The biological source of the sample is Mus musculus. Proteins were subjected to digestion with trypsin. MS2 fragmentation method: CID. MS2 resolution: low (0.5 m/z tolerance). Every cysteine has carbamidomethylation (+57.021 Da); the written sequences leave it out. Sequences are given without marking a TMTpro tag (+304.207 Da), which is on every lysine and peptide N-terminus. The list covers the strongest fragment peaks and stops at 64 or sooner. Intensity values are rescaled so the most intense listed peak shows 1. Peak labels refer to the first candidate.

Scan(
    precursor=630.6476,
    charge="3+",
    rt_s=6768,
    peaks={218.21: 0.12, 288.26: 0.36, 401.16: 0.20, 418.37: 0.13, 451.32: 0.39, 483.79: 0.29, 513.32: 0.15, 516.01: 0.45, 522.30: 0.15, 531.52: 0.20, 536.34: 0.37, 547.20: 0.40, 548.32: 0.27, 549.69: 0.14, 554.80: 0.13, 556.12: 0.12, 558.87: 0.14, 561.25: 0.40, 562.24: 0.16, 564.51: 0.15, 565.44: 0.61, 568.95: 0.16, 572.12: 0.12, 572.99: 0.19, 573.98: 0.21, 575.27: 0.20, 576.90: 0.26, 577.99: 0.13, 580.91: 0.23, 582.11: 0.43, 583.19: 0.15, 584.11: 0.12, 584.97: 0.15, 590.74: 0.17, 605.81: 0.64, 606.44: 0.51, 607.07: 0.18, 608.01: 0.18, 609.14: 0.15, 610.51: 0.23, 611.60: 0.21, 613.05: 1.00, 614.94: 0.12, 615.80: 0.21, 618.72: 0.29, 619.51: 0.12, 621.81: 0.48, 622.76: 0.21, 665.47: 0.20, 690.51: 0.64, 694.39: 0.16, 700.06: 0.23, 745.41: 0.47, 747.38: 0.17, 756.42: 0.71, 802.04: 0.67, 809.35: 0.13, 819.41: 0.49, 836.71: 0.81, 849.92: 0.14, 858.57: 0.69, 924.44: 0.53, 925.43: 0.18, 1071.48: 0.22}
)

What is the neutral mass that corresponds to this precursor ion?
Taking the proton mass 1.00728 off the m/z and then multiplying by 3 gives 1888.921 Da.

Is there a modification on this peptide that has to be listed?
Nope.

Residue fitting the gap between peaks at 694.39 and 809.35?
Subtraction gives 114.96, which matches the residue mass of aspartate (D) (115.03).

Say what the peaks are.
288.26 -> y2, 401.16 -> y3, 418.37 -> b1, 483.79 -> y7++, 536.34 -> b6++, 547.20 -> b2, 561.25 -> y4, 562.24 -> y4 isotope, 665.47 -> b8++, 690.51 -> y5, 694.39 -> b3, 745.41 -> b9++, 802.04 -> b10++, 809.35 -> b4, 819.41 -> y6, 858.57 -> b11++, 924.44 -> b5, 925.43 -> b5 isotope, 1071.48 -> b6

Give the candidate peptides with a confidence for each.
IEFDDFEECLLR - 99%

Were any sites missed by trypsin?
Missed cleavages: none.